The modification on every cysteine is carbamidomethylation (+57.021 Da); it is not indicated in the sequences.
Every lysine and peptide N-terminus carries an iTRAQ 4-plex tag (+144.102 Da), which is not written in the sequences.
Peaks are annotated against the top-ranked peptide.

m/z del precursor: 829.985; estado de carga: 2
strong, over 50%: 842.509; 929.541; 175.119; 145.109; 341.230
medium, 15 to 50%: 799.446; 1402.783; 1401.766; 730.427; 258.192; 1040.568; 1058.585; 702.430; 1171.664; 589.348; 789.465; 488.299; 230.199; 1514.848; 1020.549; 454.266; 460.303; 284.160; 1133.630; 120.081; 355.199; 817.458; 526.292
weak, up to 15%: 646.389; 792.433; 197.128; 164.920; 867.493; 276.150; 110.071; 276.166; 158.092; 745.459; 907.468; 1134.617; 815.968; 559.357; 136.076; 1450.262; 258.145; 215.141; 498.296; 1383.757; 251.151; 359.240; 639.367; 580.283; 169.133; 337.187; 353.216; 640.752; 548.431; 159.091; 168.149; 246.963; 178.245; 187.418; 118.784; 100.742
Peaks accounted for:
mz,ion
175.119,y1
276.166,y2
559.357,y5
646.389,y6
745.459,y7
842.509,y8
929.541,y9
1058.585,y10
1401.766,y13
258.192,b1
341.230,b2
488.299,b3
730.427,b5
817.458,b6
158.092,y1-NH3
1040.568,y10-H2O
1383.757,y13-H2O
799.446,b6-H2O
230.199,a1
460.303,a3
702.430,a5
789.465,a6
169.133,int PV-CO
197.128,int PV
215.141,int IT
258.145,int VSA
284.160,int SPV
355.199,int PVSA
454.266,int PVSAV
120.081,F immonium
145.109,tag ion
Match: IT[-18.0106]FIESPVSAVITR
Estimated confidence: 85%
Modified residues: dehydration on T2 | Formula: C74[13C]3H127N18[15N]O21 | Matched intensity: 69% | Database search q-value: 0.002 | Protein: CUB and zona pellucida-like domain-containing protein 1 (Cuzd1, P70412) | Order taken from the database: A10-I12

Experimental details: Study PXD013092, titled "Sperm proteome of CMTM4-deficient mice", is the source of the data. Derived from Mus musculus. Experimental condition: material: sperm; itraq mix: Cmtm4 knockout and wild type. The digestion used trypsin. MS instrument: Q Exactive.